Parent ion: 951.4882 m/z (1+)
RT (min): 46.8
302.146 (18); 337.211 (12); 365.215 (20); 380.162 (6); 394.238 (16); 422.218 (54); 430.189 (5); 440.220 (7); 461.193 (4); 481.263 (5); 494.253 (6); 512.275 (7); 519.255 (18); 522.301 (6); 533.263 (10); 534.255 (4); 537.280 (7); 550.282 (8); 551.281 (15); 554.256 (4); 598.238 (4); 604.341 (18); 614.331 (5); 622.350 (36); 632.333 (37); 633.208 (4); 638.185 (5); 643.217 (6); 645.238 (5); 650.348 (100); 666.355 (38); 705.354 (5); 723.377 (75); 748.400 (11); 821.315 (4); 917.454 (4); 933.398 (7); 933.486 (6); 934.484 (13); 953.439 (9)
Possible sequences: {"EVGPGPIPW": "99%"}
Modified residues: none; Calculated monoisotopic mass: 950.4862 Da; Error: -5.5 ppm; Matched intensity: 61%; Bonds covered: 5 of 8; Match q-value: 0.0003; Source protein: Solute carrier family 2, facilitated glucose transporter member 1 (SLC2A1, P11166); Precursor neutral mass: 950.481 Da
Interpreted peaks:
302.146 (18) <y2>; 337.211 (12) <unassigned>; 365.215 (20) <internal PGPI>; 380.162 (6) <unassigned>; 394.238 (16) <unassigned>; 422.218 (54) <unassigned>; 430.189 (5) <unassigned>; 440.220 (7) <b5>; 461.193 (4) <unassigned>; 481.263 (5) <unassigned>; 494.253 (6) <unassigned>; 512.275 (7) <y4>; 519.255 (18) <b6-H2O>; 522.301 (6) <unassigned>; 533.263 (10) <unassigned>; 534.255 (4) <unassigned>; 537.280 (7) <b6>; 550.282 (8) <unassigned>; 551.281 (15) <unassigned>; 554.256 (4) <unassigned>; 598.238 (4) <unassigned>; 604.341 (18) <unassigned>; 614.331 (5) <unassigned>; 622.350 (36) <a7>; 632.333 (37) <b7-H2O>; 633.208 (4) <unassigned>; 638.185 (5) <unassigned>; 643.217 (6) <unassigned>; 645.238 (5) <unassigned>; 650.348 (100) <b7>; 666.355 (38) <y6>; 705.354 (5) <unassigned>; 723.377 (75) <y7>; 748.400 (11) <unassigned>; 821.315 (4) <unassigned>; 917.454 (4) <unassigned>; 933.398 (7) <unassigned>; 933.486 (6) <parent-H2O>; 934.484 (13) <parent-NH3>; 953.439 (9) <unassigned>

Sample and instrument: In terms of species, the sample is from Homo sapiens. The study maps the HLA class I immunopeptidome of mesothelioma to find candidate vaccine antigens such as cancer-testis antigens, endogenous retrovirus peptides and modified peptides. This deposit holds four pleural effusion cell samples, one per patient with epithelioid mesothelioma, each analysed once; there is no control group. Conditions of this sample: material: pleural effusion cells; clinical group: epithelioid malignant pleural mesothelioma; extract: HLA class I peptides (W6/32 immunoprecipitation). No enzymatic digestion preceded the measurement of these peptides. The measurements were made on Bruker Daltonics timsTOF series.